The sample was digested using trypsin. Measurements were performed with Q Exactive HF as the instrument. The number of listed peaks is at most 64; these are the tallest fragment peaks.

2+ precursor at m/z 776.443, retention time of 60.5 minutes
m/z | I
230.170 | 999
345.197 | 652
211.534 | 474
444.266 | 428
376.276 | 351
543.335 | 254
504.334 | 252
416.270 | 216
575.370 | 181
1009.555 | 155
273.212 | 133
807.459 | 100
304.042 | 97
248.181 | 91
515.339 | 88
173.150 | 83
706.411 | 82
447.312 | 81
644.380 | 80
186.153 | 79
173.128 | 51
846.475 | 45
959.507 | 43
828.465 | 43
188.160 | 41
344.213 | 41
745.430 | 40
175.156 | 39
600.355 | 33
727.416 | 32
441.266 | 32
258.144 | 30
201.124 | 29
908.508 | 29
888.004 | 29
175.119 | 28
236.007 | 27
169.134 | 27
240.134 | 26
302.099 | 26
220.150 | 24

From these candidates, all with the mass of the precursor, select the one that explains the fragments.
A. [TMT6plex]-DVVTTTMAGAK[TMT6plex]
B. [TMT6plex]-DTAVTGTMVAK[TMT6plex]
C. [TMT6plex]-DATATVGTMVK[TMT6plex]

A. b and y ion matches: 14 for A, 3 for B and 2 for C.

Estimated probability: 0.99
Interpreted peaks:
173.13,VT-CO internal
201.12,VT internal
230.17,cleaved tag
345.20,b1
376.28,y1
416.27,a2
444.27,b2
447.31,y2
504.33,y3
515.34,a3
543.34,b3
575.37,y4
644.38,b4
706.41,y5
727.42,b5-H2O
745.43,b5
807.46,y6
828.47,b6-H2O
846.48,b6
908.51,y7
959.51,b7-H2O
1009.56,y8